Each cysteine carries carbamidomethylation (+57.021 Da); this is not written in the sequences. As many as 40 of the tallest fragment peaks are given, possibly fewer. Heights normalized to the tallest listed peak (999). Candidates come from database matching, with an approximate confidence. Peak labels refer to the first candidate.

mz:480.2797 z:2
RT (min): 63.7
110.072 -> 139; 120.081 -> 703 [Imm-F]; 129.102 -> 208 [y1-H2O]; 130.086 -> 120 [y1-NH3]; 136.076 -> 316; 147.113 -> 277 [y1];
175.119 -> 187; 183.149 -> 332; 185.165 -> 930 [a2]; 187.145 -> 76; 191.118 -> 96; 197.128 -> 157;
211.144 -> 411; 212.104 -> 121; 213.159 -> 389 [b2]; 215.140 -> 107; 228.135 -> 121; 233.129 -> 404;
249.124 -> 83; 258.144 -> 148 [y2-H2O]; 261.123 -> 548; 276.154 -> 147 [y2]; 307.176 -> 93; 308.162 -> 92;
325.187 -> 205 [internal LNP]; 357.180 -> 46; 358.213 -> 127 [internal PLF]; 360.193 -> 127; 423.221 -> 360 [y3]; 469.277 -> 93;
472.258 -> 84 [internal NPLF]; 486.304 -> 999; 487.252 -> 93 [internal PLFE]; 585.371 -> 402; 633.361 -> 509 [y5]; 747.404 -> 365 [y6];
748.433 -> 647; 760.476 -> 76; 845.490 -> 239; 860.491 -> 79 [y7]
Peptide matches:
* VLNPLFEK	99%
Calculated mass: 958.5488 Da
Error: -4.1 ppm
Matched intensity: 45%
Bond coverage: 6 of 7
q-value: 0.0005
Protein match: 60S ribosomal protein L7a (A0A3Q7GYD9)
Protein's organism: Solanum lycopersicum
Neutral mass: 958.545 Da
Residues the ladder does not order: P4-L5
Probable co-eluting peptide: LPYVPLTR (2+, m/z 479.79): y1 175.119, b2 211.144, y4 486.304, y5 585.371, y6 748.433, y7 845.490

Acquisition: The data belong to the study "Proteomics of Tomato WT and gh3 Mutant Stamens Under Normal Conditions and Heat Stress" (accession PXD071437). Origin (species): Solanum lycopersicum. Conditions of this sample: strain: Micro-Tom; material: stamens from 10 mm floral buds. Digestion enzyme: trypsin. The measurements were made on Q Exactive.